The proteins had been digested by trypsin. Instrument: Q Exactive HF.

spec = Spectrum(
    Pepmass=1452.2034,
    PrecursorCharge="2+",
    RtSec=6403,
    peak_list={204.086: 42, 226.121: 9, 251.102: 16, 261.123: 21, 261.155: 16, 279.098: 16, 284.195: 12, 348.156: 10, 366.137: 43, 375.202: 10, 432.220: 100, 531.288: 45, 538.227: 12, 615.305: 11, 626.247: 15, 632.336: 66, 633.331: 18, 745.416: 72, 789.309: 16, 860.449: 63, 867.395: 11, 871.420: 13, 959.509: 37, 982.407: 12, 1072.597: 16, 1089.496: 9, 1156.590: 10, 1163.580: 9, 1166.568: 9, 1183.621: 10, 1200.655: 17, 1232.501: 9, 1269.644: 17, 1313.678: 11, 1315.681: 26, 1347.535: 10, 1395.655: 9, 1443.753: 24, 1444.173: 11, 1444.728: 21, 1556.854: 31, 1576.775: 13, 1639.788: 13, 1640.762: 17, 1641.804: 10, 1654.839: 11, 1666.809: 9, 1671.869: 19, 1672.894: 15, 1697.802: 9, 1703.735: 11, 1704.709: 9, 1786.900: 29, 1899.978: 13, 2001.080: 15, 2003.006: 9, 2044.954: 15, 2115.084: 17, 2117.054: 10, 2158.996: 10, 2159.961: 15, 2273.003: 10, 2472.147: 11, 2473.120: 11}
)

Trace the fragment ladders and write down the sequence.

With a charge of 2+, the precursor at m/z 1452.2034 amounts to 2902.392 Da as a neutral molecule.

y ions, from the C-terminus, starting at water plus a proton (19.018):
y2 261.155: +242.137 = a gap (could be E + L/I, or K + N, in either order)
y3 375.202: +114.047 = N
y4 432.220: +57.018 = G
y5 531.288: +99.068 = V
y6 632.336: +101.048 = T
y7 745.416: +113.080 = L/I
y8 860.449: +115.033 = D
y9 959.509: +99.060 = V
y10 1072.597: +113.088 = L/I
y11 1200.655: +128.058 = Q
y12 1315.681: +115.026 = D
y14 1556.854: +241.173 = a gap (could be K + L/I, in either order)
y15 1671.869: +115.015 = D
y16 1786.900: +115.031 = D
y17 1899.978: +113.078 = L/I
y19 2115.084: +215.106 = a gap (could be N + T, or Q + S, in either order)
Gap from the last y ion to MH+: 788.32 = a stretch that the mass alone does not identify

For the b series, read from the N-terminus and start from a proton (1.007):
b2 279.098: +278.091 = a gap (could be D + Y, or F + M, or M + M(+15.99), in either order)
b3 366.137: +87.039 = S
b5 626.247: +260.110 = a gap (could be L/I + M(+15.99), or P + Y, in either order)
b6 789.309: +163.062 = Y
b 1232.501: +443.192 = a stretch that the mass alone does not identify
b 1347.535: +115.034 = D
b 1703.735: +356.200 = a stretch that the mass alone does not identify

What the steps support is [278.091]S[260.110]Y[215.106]LDD[241.173]DQLVDLTVGN[242.137]; they leave the rest open. Mass does not tell L from I, so L stands for either.

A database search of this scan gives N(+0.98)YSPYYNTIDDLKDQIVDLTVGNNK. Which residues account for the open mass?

The gap of 278.091 is N(+0.98)Y, calculated 278.090.
The gap of 260.110 is PY, calculated 260.116.
The gap of 215.106 is NT, calculated 215.091.
The gap of 241.173 is LK, calculated 241.179.
The gap of 242.137 is NK, calculated 242.138.
The whole peptide comes to 2902.387 Da, against 2902.392 measured.

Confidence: secure
Peak annotations:
261.155  y2
375.202  y3
432.220  y4
531.288  y5
632.336  y6
745.416  y7
860.449  y8
959.509  y9
1072.597  y10
1200.655  y11
1315.681  y12
1443.753  y13
1556.854  y14
1671.869  y15
1786.900  y16
1899.978  y17
2001.080  y18
2115.084  y19
1269.644  y22(2+)
279.098  b2
366.137  b3
626.247  b5
789.309  b6
1232.501  b10
1347.535  b11
1703.735  b14
2158.996  b18
2472.147  b21
615.305  y6-NH3
1183.621  y11-NH3
1654.839  y15-NH3
251.102  a2
261.123  int. PY
348.156  int. YSP
538.227  int. PYYN